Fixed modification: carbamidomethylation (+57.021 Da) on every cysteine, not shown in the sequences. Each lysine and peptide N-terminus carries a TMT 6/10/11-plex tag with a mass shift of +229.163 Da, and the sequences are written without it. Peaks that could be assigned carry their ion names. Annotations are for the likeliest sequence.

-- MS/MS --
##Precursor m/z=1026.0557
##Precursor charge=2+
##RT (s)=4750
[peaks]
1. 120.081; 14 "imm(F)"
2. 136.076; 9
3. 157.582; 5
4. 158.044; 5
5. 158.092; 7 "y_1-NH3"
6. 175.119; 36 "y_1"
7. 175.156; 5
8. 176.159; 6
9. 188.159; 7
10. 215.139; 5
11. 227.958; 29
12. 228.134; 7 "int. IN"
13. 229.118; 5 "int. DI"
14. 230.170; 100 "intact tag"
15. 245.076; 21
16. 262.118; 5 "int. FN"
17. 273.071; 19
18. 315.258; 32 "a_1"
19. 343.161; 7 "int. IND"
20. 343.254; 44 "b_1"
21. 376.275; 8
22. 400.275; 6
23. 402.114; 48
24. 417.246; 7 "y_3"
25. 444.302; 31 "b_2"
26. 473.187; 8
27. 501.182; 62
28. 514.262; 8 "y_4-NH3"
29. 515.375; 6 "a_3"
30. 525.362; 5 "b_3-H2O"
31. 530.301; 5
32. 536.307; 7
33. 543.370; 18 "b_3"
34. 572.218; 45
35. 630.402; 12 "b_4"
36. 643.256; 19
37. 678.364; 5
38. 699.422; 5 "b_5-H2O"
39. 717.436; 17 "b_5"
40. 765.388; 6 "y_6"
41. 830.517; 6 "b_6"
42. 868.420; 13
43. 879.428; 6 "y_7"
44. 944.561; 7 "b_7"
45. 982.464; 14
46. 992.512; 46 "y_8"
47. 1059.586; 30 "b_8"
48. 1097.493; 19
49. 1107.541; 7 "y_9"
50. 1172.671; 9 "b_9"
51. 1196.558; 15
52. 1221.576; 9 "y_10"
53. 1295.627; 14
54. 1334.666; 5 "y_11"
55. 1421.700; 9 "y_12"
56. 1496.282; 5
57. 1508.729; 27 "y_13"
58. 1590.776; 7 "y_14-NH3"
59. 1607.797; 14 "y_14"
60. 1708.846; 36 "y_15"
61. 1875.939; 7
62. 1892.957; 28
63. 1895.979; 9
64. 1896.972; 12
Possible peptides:
* ITVSSINDINSFNLER - confident
Modifications: only the fixed ones; Elemental formula: C86[13C]4H148N23[15N]O30; Monoisotopic mass: 2050.0898 Da; Precursor mass error: +3.4 ppm; Protein's organism: Drosophila melanogaster; Order not fixed by the main ion series: S11-N13, L14-E15

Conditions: The origin of the sample is Drosophila melanogaster. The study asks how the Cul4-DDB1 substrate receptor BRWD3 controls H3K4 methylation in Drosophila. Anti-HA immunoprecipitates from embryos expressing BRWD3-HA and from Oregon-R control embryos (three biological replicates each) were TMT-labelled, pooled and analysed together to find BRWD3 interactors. Sample conditions: material: embryos; time: 18-24 h after egg laying; extract: anti-HA immunoprecipitation; mixed conditions: BRWD3-HA IP and Oregon-R control IP, 3 replicates each. Protease: trypsin. Acquisition: HCD on Orbitrap Fusion.